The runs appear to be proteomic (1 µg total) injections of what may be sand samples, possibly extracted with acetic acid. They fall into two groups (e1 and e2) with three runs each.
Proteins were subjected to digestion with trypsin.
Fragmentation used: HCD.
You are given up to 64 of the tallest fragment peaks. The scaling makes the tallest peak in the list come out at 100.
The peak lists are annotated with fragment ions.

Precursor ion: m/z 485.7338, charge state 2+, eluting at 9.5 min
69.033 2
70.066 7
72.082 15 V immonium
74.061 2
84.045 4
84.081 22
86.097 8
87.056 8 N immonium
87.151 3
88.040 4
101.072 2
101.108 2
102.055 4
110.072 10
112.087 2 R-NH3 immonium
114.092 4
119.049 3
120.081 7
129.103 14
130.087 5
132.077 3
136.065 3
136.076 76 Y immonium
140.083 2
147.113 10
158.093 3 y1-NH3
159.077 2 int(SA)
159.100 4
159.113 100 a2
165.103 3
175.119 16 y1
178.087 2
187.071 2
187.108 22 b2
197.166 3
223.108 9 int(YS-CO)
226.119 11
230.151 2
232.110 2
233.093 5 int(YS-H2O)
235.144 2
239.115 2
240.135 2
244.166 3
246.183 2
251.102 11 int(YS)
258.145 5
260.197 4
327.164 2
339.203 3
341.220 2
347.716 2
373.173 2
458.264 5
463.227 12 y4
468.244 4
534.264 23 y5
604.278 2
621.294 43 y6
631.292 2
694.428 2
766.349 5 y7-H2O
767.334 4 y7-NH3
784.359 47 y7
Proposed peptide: SVYSASNSR 99%
PTMs: none | Formula: C39H63N13O16 | Calculated mass: 969.4516 Da | Explained intensity: 67% | Bond coverage: 5 of 8 | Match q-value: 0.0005 | Neutral mass: 969.453 Da